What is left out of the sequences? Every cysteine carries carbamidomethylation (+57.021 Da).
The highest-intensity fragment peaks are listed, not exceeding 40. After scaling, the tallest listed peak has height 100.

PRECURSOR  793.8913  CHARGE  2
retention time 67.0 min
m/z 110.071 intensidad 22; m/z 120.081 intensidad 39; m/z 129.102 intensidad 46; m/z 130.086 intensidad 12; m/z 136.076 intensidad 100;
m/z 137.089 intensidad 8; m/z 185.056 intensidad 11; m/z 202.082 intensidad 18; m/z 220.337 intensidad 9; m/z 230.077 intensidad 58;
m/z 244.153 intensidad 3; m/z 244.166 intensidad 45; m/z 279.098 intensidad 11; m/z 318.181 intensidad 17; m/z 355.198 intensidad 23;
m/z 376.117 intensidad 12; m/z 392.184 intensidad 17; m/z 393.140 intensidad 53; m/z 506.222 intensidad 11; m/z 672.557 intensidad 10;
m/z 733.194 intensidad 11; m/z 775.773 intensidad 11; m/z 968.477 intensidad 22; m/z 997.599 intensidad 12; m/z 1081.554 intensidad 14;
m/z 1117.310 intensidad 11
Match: NDYLLGFLYDEPK (0.90)
Error: +1.0 ppm; Share of listed intensity explained: 82%; Bond coverage: 5 of 12; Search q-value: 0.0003; Observed mass: 1585.768 Da; Order taken from the database: N1-D2, G6-E11, P12-K13
Peaks accounted for:
- 120.081: immonium F
- 129.102: y(1)-H2O
- 130.086: y(1)-NH3
- 136.076: immonium Y
- 202.082: a(2)
- 230.077: b(2)
- 244.166: y(2)
- 279.098: int. DY
- 318.181: int. LGF
- 355.198: y(3)-H2O
- 376.117: b(3)-NH3
- 392.184: int. DYL
- 393.140: b(3)
- 506.222: b(4)
- 968.477: y(8)
- 1081.554: y(9)

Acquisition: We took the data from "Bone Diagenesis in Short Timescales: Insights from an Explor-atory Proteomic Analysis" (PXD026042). The sample was taken from Rattus rattus. Sample conditions: material: limb bone; extract: acid-insoluble guanidine hydrochloride extract. Digest: trypsin. Instrument used: Q Exactive HF.